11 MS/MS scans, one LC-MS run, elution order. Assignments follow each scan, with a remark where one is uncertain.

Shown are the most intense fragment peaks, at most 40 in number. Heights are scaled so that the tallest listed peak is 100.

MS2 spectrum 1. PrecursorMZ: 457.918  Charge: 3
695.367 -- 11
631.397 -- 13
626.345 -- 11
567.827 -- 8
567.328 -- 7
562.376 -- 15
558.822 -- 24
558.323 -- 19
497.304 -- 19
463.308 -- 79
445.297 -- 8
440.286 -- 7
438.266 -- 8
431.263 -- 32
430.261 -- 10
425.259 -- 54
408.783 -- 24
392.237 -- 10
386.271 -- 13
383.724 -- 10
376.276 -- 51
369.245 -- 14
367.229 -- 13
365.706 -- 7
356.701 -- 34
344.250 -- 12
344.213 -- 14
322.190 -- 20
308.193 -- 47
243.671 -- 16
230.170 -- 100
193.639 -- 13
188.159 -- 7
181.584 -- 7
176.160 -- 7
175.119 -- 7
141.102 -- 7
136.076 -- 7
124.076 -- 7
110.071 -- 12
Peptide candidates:
- (+229.16)-RQES(+79.97)VSK(+229.16) (99%)
Modifications: a TMT 6/10/11-plex tag on the N-terminus, phosphorylation on S4 and a TMT 6/10/11-plex tag on K7; Formula: C49[13C]8H101N14[15N]2O20P; Matched intensity: 55%; Stretches of unproven order: Q2-E3
Fragment matches: {"y1": 376.28, "y2": 463.31, "y3": 562.38, "b1": 386.27, "b1++": 193.64, "b3++": 322.19, "y2-H2O": 445.30, "y4-H3PO4": 631.40, "b2-NH3": 497.30, "b3-NH3": 626.35, "b4-H3PO4++": 356.70, "precursor-H3PO4+++": 425.26, "cleaved tag": 230.17}

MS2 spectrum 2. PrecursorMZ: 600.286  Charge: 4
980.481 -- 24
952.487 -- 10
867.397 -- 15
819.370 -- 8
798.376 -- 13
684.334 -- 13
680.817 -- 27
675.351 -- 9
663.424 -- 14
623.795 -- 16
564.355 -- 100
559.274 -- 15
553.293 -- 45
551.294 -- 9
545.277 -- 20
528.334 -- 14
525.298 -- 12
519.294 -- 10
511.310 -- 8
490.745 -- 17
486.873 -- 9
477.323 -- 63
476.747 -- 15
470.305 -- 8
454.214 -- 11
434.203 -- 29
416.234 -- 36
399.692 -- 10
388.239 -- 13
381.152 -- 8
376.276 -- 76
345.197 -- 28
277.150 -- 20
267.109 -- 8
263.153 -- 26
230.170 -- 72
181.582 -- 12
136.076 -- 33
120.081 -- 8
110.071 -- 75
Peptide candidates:
- (+229.16)-DAHMNS(+79.97)LHENYNVSTK(+229.16) (99%)
Modifications: a TMT 6/10/11-plex tag on the N-terminus, phosphorylation on S6 and a TMT 6/10/11-plex tag on K16; Formula: C93[13C]8H159N26[15N]2O35PS; Matched intensity: 83%; Stretches of unproven order: S6-N10, Y11-N12
Fragment matches: {"y1": 376.28, "y2": 477.32, "y3": 564.36, "y4": 663.42, "b1": 345.20, "b2": 416.23, "b3": 553.29, "b3++": 277.15, "b4": 684.33, "b5": 798.38, "b5++": 399.69, "b10+++": 486.87, "b6-H3PO4": 867.40, "b6-H3PO4++": 434.20, "b7-H3PO4": 980.48, "b7-H3PO4++": 490.75, "b8-H3PO4++": 559.27, "b9-H3PO4++": 623.80, "b10-H3PO4++": 680.82, "b12-H3PO4++": 819.37, "a2": 388.24, "a3": 525.30, "internal HE": 267.11, "internal HEN": 381.15, "Imm-H": 110.07, "Imm-Y": 136.08, "cleaved tag": 230.17}

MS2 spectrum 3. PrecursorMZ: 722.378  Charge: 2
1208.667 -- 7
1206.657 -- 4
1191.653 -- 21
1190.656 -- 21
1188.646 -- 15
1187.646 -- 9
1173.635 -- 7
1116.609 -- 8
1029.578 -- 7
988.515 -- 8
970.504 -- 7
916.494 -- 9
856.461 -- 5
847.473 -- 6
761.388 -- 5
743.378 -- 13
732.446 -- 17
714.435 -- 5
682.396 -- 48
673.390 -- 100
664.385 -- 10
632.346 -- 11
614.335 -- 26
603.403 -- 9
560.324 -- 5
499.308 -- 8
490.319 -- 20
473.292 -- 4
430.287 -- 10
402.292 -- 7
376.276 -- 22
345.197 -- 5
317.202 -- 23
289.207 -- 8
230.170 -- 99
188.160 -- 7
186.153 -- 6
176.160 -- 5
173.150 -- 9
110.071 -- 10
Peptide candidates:
- (+229.16)-SLS(+79.97)DEINK(+229.16) (99%)
Modifications: a TMT 6/10/11-plex tag on the N-terminus, phosphorylation on S3 and a TMT 6/10/11-plex tag on K8; Formula: C53[13C]8H105N12[15N]2O23P; Matched intensity: 65%; Stretches of unproven order: none
Fragment matches: {"y1": 376.28, "y2": 490.32, "y3": 603.40, "y4": 732.45, "y5": 847.47, "b1": 317.20, "b2": 430.29, "y2-NH3": 473.29, "y4-H2O": 714.44, "y6-H3PO4": 916.49, "y7-H3PO4": 1029.58, "b3-H3PO4": 499.31, "b4-H3PO4": 614.34, "b5-H3PO4": 743.38, "b6-H3PO4": 856.46, "b7-H3PO4": 970.50, "a1": 289.21, "a2": 402.29, "precursor-H3PO4++": 673.39, "cleaved tag": 230.17}

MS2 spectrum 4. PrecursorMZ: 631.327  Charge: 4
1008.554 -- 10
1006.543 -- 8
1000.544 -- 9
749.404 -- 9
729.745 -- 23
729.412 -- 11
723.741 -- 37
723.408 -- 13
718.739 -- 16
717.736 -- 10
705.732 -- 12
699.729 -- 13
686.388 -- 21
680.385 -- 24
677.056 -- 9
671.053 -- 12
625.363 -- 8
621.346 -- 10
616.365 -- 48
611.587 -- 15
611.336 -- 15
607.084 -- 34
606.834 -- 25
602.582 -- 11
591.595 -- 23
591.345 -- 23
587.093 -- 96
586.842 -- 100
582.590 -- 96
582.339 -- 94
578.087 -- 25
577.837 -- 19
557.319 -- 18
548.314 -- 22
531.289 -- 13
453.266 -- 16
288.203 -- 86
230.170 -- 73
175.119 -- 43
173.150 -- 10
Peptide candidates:
- (+229.16)-PGS(+79.97)TK(+229.16)S(+79.97)DTK(+229.16)LENEIR (35%)
- (+229.16)-PGS(+79.97)T(+79.97)K(+229.16)SDTK(+229.16)LENEIR (30%)
- (+229.16)-PGS(+79.97)TK(+229.16)SDT(+79.97)K(+229.16)LENEIR (15%)
The fragments leave the site open.
Fragment matches (best match): {"y1": 175.12, "y2": 288.20, "y4": 531.29, "y8++": 616.37, "y7-NH3++": 557.32, "b3-H3PO4": 453.27, "precursor-H3PO4++++": 606.83, "cleaved tag": 230.17, "precursor-H3PO4++++ iso1": 607.08}

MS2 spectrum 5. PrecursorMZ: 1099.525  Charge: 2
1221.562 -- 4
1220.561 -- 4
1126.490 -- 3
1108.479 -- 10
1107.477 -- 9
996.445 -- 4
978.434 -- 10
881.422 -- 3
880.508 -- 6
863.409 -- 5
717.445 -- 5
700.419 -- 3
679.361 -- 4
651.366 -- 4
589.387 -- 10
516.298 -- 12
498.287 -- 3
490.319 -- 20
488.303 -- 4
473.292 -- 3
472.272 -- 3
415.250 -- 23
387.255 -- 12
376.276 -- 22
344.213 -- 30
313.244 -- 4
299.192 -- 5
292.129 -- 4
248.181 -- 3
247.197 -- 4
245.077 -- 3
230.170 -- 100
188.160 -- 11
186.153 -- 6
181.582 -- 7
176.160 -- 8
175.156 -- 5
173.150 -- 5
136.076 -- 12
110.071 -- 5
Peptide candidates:
- (+229.16)-NATYS(+79.97)DDEIYQVNK(+229.16) (99%)
Modifications: a TMT 6/10/11-plex tag on the N-terminus, phosphorylation on S5 and a TMT 6/10/11-plex tag on K14; Formula: C87[13C]8H147N20[15N]2O35P; Matched intensity: 81%; Stretches of unproven order: S5-I9
Fragment matches: {"y1": 376.28, "y2": 490.32, "y3": 589.39, "y4": 717.45, "y5": 880.51, "b1": 344.21, "b2": 415.25, "b3": 516.30, "b4": 679.36, "y2-NH3": 473.29, "y4-NH3": 700.42, "b3-H2O": 498.29, "b6-H3PO4": 863.41, "b7-H3PO4": 978.43, "b8-H3PO4": 1107.48, "b9-H3PO4": 1220.56, "a2": 387.26, "a3": 488.30, "a4": 651.37, "internal DE": 245.08, "internal YQ": 292.13, "Imm-Y": 136.08, "cleaved tag": 230.17, "b8-H3PO4 iso1": 1108.48, "b9-H3PO4 iso1": 1221.56}

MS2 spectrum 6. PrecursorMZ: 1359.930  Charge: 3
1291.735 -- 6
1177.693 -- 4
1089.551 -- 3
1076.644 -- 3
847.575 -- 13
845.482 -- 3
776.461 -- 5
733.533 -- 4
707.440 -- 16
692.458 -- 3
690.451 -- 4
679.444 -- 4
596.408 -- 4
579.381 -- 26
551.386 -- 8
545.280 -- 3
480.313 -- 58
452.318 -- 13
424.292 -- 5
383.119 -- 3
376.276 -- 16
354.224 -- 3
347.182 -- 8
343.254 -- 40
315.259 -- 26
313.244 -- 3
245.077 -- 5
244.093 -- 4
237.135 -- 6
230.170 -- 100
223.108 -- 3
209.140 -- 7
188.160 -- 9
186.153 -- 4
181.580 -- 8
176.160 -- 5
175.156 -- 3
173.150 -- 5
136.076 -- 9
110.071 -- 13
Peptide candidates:
- (+229.16)-IHVQS(+79.97)SEDENEDDEEYDS(+79.97)YINTNDNK(+229.16)K(+229.16) (25%)
- (+229.16)-IHVQS(+79.97)S(+79.97)EDENEDDEEYDSYINTNDNK(+229.16)K(+229.16) (20%)
- (+229.16)-IHVQSS(+79.97)EDENEDDEEYDS(+79.97)YINTNDNK(+229.16)K(+229.16) (15%)
- (+229.16)-IHVQS(+79.97)SEDENEDDEEY(+79.97)DSYINTNDNK(+229.16)K(+229.16) (10%)
The fragments leave the site open.
Fragment matches (best match): {"y1": 376.28, "y2": 733.53, "y3": 847.58, "y3++": 424.29, "y5": 1076.64, "y6": 1177.69, "y7": 1291.74, "b1": 343.25, "b2": 480.31, "b3": 579.38, "b4": 707.44, "b4++": 354.22, "b5-H3PO4": 776.46, "a1": 315.26, "a2": 452.32, "a3": 551.39, "a4": 679.44, "internal HV-CO": 209.14, "internal HV": 237.14, "internal EN": 244.09, "internal ED": 245.08, "Imm-H": 110.07, "Imm-Y": 136.08, "cleaved tag": 230.17}

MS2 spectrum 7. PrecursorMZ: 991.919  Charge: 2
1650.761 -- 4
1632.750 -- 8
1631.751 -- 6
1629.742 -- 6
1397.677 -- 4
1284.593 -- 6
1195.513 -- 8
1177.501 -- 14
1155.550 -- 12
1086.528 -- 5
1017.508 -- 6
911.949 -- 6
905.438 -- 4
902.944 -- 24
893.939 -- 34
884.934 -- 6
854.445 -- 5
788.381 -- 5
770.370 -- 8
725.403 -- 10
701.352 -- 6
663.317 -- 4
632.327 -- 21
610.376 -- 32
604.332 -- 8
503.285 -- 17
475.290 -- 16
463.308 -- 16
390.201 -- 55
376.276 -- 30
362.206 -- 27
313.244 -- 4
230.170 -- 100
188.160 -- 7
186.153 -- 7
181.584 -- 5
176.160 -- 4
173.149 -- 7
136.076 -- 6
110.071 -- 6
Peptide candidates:
- (+229.16)-C(+57.02)IES(+79.97)S(+79.97)YEDFSK(+229.16) (95%)
Modifications: a TMT 6/10/11-plex tag on the N-terminus, carbamidomethylation on C1, phosphorylation on S4, phosphorylation on S5 and a TMT 6/10/11-plex tag on K11; Formula: C74[13C]8H127N15[15N]2O33P2S; Matched intensity: 64%; Stretches of unproven order: none
Fragment matches: {"y1": 376.28, "y2": 463.31, "y3": 610.38, "y4": 725.40, "y5": 854.45, "y6": 1017.51, "b1": 390.20, "b2": 503.29, "b3": 632.33, "y7-H3PO4": 1086.53, "b4-H3PO4": 701.35, "a1": 362.21, "a2": 475.29, "a3": 604.33, "Imm-Y": 136.08, "cleaved tag": 230.17}

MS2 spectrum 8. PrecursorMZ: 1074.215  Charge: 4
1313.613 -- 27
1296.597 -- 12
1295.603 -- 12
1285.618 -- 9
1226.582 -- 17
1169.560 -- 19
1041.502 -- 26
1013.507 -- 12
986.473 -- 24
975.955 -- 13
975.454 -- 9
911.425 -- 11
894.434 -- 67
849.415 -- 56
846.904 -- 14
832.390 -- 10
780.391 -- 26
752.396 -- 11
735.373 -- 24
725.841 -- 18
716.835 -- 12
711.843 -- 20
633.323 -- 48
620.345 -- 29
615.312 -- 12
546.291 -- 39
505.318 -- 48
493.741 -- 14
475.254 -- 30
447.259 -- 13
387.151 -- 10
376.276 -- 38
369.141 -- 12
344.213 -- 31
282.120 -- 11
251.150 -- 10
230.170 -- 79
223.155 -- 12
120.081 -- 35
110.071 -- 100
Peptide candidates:
- (+229.16)-NMASFNFQGSHIEEQILDDNNDNDS(+79.97)YHNDDEK(+229.16) (95%)
- (+229.16)-NMASFNFQGSHIEEQILDDNNDNDSY(+79.97)HNDDEK(+229.16) (5%)
The fragments leave the site open.
Modifications: a TMT 6/10/11-plex tag on the N-terminus, phosphorylation on S25 and a TMT 6/10/11-plex tag on K32; Formula: C171[13C]8H264N47[15N]2O70PS; Matched intensity: 98%; Stretches of unproven order: I12-E13, I16-Y26
Fragment matches (best match): {"y1": 376.28, "y2": 505.32, "y3": 620.35, "y4": 735.37, "y5": 849.42, "y6": 986.47, "y6++": 493.74, "b1": 344.21, "b2": 475.25, "b3": 546.29, "b4": 633.32, "b5": 780.39, "b6": 894.43, "b7": 1041.50, "b8": 1169.56, "b9": 1226.58, "b10": 1313.61, "b11++": 725.84, "b13++": 846.90, "b14++": 911.43, "b15++": 975.45, "y5-NH3": 832.39, "b4-H2O": 615.31, "b10-H2O": 1295.60, "b10-NH3": 1296.60, "b11-H2O++": 716.84, "a2": 447.26, "a5": 752.40, "a7": 1013.51, "a10": 1285.62, "internal HI-CO": 223.16, "internal HI": 251.15, "internal GSH": 282.12, "internal EEQ-H2O": 369.14, "internal EEQ": 387.15, "Imm-H": 110.07, "Imm-F": 120.08, "cleaved tag": 230.17, "b15++ iso1": 975.96}

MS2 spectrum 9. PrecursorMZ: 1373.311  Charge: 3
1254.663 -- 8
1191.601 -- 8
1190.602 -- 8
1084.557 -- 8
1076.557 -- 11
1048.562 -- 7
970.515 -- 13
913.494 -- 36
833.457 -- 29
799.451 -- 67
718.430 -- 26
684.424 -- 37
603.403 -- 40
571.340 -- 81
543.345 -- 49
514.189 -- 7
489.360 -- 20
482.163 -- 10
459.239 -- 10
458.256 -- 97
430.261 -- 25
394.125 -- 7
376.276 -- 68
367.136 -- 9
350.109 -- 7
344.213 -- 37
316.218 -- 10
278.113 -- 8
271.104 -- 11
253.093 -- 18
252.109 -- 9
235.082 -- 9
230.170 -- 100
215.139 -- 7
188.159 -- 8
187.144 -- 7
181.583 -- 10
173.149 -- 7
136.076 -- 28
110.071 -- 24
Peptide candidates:
- (+229.16)-NNIIDNYNNYDDINS(+79.97)SNEITIDGLNHDDNIK(+229.16) (30%)
- (+229.16)-NNIIDNYNNYDDINSS(+79.97)NEITIDGLNHDDNIK(+229.16) (30%)
- (+229.16)-NNIIDNYNNYDDINSSNEIT(+79.97)IDGLNHDDNIK(+229.16) (20%)
- (+229.16)-NNIIDNYNNY(+79.97)DDINSSNEITIDGLNHDDNIK(+229.16) (15%)
The fragments leave the site open.
Fragment matches (best match): {"y1": 376.28, "y2": 489.36, "y3": 603.40, "y4": 718.43, "y5": 833.46, "y6": 970.52, "y7": 1084.56, "y9": 1254.66, "b1": 344.21, "b2": 458.26, "b3": 571.34, "b4": 684.42, "b5": 799.45, "b6": 913.49, "b7": 1076.56, "b8": 1190.60, "a1": 316.22, "a2": 430.26, "a3": 543.35, "a7": 1048.56, "internal IT-CO": 187.14, "internal IT": 215.14, "internal NH": 252.11, "internal HD": 253.09, "internal NY": 278.11, "internal NHD": 367.14, "internal YDD": 394.13, "internal INS(+79.97)S": 482.16, "Imm-H": 110.07, "Imm-Y": 136.08, "cleaved tag": 230.17, "b8 iso1": 1191.60}

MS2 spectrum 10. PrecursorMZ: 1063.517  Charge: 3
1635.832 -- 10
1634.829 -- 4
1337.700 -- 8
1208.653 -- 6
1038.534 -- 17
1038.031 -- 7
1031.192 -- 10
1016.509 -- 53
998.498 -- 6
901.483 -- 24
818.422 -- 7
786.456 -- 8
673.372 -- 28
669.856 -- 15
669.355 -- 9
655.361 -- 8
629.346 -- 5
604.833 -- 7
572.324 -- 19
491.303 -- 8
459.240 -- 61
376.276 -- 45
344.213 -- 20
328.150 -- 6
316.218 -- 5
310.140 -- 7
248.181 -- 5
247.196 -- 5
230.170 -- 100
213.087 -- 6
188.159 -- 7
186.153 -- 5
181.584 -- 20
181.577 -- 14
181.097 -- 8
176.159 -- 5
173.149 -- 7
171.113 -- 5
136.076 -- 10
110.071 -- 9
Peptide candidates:
- (+229.16)-NDLTLDDPTELIS(+79.97)DEGNNYLRDK(+229.16) (75%)
- (+229.16)-NDLTLDDPT(+79.97)ELISDEGNNYLRDK(+229.16) (20%)
The fragments leave the site open.
Fragment matches (best match): {"y1": 376.28, "y2": 491.30, "y8": 1208.65, "y8++": 604.83, "y9": 1337.70, "y9++": 669.36, "b1": 344.21, "b2": 459.24, "b3": 572.32, "b4": 673.37, "b5": 786.46, "b6": 901.48, "b7": 1016.51, "y12-H3PO4": 1634.83, "y16-H3PO4++": 1038.03, "b4-H2O": 655.36, "b7-H2O": 998.50, "a1": 316.22, "internal DP": 213.09, "internal PTE-H2O": 310.14, "internal PTE": 328.15, "Imm-Y": 136.08, "cleaved tag": 230.17, "y9++ iso1": 669.86, "y16-H3PO4++ iso1": 1038.53}

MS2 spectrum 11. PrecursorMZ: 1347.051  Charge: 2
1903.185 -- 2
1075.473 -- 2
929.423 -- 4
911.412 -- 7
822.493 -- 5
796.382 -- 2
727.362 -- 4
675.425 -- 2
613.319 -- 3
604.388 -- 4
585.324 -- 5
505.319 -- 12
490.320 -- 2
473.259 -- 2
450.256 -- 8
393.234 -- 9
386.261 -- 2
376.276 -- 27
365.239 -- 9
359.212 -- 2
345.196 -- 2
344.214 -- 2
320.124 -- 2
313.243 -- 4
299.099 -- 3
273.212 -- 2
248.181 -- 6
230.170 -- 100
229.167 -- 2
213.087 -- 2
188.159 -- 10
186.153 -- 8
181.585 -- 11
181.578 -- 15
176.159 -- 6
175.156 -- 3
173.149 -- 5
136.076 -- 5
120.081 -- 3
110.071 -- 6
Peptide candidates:
- (+229.16)-YGYNSDY(+79.97)MNDS(+79.97)GDFAVEK(+229.16) (85%)
- (+229.16)-YGYNS(+79.97)DYMNDS(+79.97)GDFAVEK(+229.16) (10%)
- (+229.16)-YGYNS(+79.97)DY(+79.97)MNDSGDFAVEK(+229.16) (5%)
The fragments leave the site open.
Modifications: a TMT 6/10/11-plex tag on the N-terminus, phosphorylation on Y7, phosphorylation on S11 and a TMT 6/10/11-plex tag on K18; Formula: C106[13C]8H165N23[15N]2O44P2S; Matched intensity: 69%; Stretches of unproven order: S5-D6, Y7-D13
Fragment matches (best match): {"y1": 376.28, "y2": 505.32, "y3": 604.39, "y4": 675.43, "y5": 822.49, "b1": 393.23, "b2": 450.26, "b3": 613.32, "b4": 727.36, "b6": 929.42, "b5-H2O": 796.38, "b6-H2O": 911.41, "a1": 365.24, "a3": 585.32, "internal GDF": 320.12, "Imm-F": 120.08, "Imm-Y": 136.08, "cleaved tag": 230.17}

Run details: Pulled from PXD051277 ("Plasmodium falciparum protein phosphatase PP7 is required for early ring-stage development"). The sample comes from Plasmodium falciparum 3D7. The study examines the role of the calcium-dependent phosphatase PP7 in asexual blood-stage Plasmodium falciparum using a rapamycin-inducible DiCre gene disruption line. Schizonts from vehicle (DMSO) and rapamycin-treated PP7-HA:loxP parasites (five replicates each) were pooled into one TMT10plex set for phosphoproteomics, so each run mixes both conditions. Sample conditions: strain: 3D7 DiCre PP7-HA:loxP; material: schizonts (saponin-lysed parasite pellet); medium: RPMI 1640 with Albumax II in human erythrocytes; extract: SMOAC phosphopeptide enrichment, basic reversed-phase fractionation; tmt channels: vehicle (DMSO) vs rapamycin-induced PP7 disruption, 5 each; fraction: fraction 4. Protease used: trypsin. These are HCD spectra acquired on Orbitrap Eclipse.